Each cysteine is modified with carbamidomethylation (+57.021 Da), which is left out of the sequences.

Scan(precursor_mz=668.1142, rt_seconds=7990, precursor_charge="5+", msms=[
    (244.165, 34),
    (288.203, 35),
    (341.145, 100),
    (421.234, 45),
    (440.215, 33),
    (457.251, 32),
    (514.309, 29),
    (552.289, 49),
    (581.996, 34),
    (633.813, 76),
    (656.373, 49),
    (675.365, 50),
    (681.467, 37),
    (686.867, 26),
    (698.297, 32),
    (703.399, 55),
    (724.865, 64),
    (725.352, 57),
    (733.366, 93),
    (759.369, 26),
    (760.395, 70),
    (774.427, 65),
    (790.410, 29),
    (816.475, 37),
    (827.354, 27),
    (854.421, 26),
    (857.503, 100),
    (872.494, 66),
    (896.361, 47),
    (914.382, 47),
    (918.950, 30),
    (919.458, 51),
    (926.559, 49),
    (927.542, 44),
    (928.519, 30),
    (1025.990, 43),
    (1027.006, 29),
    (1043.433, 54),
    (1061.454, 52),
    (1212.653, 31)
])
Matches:
1. TLSHDSADSFPQDVEELQAYFDEVRPGQR (prob. 0.90)
Precursor error: +0.5 ppm; Cleavages seen: 11 of 28; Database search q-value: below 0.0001; Protein match: Luciferase-like monooxygenase (Rmet_5936, Q1LAN1); Taxon: Cupriavidus metallidurans; Observed mass: 3335.535 Da; Residues the ladder does not order: T1-D8, P11-Q12, D13-V14, E16-L17, Q18-A19, F21-D22, E23-R25, P26-R29
Ion assignments: {"341.145": "int. PQD", "421.234": "y7^2+", "440.215": "int. PQDV", "457.251": "y4", "552.289": "y9^2+", "633.813": "y10^2+", "698.297": "int. PQDVEE", "733.366": "y12^2+", "759.369": "y19^3+", "827.354": "b8", "854.421": "y14^2+", "896.361": "b9-18", "914.382": "b9", "918.950": "y15^2+", "919.458": "y15^2+ 13C", "1025.990": "y17^2+", "1043.433": "b10-18", "1061.454": "b10"}

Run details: The sample analysed here came from Cupriavidus metallidurans CH34. Experimental condition: medium: Tris-buffered mineral salt medium with sodium gluconate. Proteins were proteolysed with trypsin. Instrument used: Orbitrap Exploris 480. Fragmentation used: HCD.